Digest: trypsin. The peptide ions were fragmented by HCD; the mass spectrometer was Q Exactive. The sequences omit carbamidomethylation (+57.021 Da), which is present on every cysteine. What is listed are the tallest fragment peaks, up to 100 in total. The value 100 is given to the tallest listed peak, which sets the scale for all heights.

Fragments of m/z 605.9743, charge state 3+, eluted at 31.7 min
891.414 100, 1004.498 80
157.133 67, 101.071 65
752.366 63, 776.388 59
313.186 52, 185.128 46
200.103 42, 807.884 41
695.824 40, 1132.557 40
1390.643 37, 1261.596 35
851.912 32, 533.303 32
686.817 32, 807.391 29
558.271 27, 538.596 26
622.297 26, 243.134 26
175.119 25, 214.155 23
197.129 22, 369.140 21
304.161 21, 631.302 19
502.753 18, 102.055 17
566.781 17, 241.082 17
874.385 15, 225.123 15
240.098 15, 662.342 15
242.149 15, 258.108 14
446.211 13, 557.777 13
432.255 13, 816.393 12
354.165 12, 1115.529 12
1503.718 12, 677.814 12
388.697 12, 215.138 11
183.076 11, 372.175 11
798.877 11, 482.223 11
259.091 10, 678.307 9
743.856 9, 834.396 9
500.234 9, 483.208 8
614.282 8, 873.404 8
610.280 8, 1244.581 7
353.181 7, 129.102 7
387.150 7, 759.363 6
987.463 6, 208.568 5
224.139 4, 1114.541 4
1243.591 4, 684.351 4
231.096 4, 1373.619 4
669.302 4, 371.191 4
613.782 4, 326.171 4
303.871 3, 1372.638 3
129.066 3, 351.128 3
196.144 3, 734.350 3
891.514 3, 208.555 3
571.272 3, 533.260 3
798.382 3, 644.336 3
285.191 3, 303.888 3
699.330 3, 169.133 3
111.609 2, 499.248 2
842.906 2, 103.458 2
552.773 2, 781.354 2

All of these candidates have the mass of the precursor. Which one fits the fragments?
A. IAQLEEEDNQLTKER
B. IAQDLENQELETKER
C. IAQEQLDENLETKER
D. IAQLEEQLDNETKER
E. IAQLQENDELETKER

D = IAQLEEQLDNETKER. The matched b and y ions number 17 for A, 11 for B, 11 for C, 24 for D and 13 for E.

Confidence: 99%
Assignments: imm Q 101.071; imm E 102.055; a2 157.133; y1 175.119; b2 185.128; internal AQ 200.103; internal QL-28 214.155; internal LE-28 215.138; internal LE-18 225.123; internal ET 231.096; internal EQ-18 240.098; internal EE-18 241.082; internal QL 242.149; internal LE 243.134; internal EQ 258.108; internal EE 259.091; a3 285.191; y2 304.161; b3 313.186; internal QLE-18 353.181; internal LEE-18 354.165; internal EEQ-18 369.140; internal QLE 371.191; internal LEE 372.175; internal EEQ 387.150; y6(2+) 388.697; y3 432.255; y7(2+) 446.211; internal QLEE 500.234; y8(2+) 502.753; y4 533.303; y9-18(2+) 557.777; y9-17(2+) 558.271; y9(2+) 566.781; y10-18(2+) 622.297; y10(2+) 631.302; y5-18 644.336; y5 662.342; b6 684.351; y11-18(2+) 686.817; y11(2+) 695.824; y12-17(2+) 743.856; y12(2+) 752.366; y6-17 759.363; y6 776.388; y13-18(2+) 807.391; y13-17(2+) 807.884; y13(2+) 816.393; y14-18(2+) 842.906; y14(2+) 851.912; y7-18 873.404; y7-17 874.385; y7 891.414; y8-17 987.463; y8 1004.498; y9-18 1114.541; y9-17 1115.529; y9 1132.557; y10-18 1243.591; y10-17 1244.581; y10 1261.596; y11-18 1372.638; y11-17 1373.619; y11 1390.643; y12 1503.718